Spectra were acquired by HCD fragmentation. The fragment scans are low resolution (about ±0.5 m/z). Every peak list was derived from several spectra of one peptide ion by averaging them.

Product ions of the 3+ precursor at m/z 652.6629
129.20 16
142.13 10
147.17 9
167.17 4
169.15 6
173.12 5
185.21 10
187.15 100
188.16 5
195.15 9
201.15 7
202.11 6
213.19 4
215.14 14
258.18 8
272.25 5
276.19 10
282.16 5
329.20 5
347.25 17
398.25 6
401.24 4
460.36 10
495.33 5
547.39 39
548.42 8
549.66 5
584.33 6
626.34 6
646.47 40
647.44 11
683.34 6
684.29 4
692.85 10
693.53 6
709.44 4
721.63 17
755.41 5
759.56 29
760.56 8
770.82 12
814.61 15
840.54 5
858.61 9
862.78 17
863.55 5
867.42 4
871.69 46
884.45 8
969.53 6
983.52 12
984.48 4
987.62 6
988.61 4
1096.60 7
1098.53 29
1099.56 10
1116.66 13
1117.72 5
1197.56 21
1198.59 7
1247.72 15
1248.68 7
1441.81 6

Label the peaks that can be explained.
147.17 = y1; 276.19 = y2; 347.25 = y3; 460.36 = y4; 547.39 = y5; 646.47 = y6; 759.56 = y7; 858.61 = y8; 987.62 = y9; 1116.66 = y10; 1247.72 = y11; 692.85 = y12^2; 1441.81 = y13; 721.63 = y13^2; 770.82 = y14^2; 814.61 = y15^2; 871.69 = y16^2; 215.14 = b2; 329.20 = b3; 709.44 = b7; 969.53 = b9; 1098.53 = b10; 1197.56 = b11; 129.20 = y1-H2O; 398.25 = b4-H2O; 187.15 = a2; 548.42 = y5 13C; 647.44 = y6 13C; 760.56 = y7 13C; 988.61 = y9 13C; 1099.56 = b10 13C; 1117.72 = y10 13C; 1198.59 = b11 13C; 1248.68 = y11 13C

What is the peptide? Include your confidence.
DVNSVGHMEEVIVSLAEK
How sure: confident

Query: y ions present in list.
y1, y2, y3, y4, y5, y6, y7, y8, y9, y10, y11, y12, y13, y14, y15 and y16.

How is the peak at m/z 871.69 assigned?
The peak at m/z 871.69 is the ion y16^2, which here means the last 16 residues (NSVGHMEEVIVSLAEK), charge 2+.